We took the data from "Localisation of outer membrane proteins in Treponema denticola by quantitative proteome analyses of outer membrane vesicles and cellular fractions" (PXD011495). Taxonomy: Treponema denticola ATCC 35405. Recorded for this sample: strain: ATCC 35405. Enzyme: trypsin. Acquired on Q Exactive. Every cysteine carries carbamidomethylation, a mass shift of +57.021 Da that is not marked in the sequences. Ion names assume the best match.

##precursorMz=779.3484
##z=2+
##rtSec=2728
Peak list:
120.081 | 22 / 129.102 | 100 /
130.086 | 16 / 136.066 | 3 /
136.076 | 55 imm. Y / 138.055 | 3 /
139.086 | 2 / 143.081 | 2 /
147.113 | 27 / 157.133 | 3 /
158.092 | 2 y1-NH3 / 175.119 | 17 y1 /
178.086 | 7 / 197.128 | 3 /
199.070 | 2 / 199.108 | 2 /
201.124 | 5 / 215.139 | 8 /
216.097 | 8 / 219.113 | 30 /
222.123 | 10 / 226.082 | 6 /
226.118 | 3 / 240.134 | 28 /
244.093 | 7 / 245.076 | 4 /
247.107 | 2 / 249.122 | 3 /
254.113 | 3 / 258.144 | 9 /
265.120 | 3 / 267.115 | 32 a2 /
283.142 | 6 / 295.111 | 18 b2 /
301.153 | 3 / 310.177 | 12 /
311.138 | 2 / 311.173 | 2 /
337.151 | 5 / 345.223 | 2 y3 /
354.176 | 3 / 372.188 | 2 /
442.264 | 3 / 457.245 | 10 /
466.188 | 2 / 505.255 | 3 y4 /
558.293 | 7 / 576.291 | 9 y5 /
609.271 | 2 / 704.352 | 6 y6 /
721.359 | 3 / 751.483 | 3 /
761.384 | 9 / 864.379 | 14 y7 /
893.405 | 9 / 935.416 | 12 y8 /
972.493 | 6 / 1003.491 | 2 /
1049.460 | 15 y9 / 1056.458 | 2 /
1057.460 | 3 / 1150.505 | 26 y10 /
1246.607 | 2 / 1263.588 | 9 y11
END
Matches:
1. YMITNACQACVAR (confidence 99%)
Chemical formula: C63H104N20O20S3; Calculated monoisotopic mass: 1556.6898 Da; Share of listed intensity explained: 34%; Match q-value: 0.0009; Protein match: Fe-hydrogenase large subunit family protein (TDE_1277, Q73N78); Order not shown by the fragments: Y1-M2, V11-A12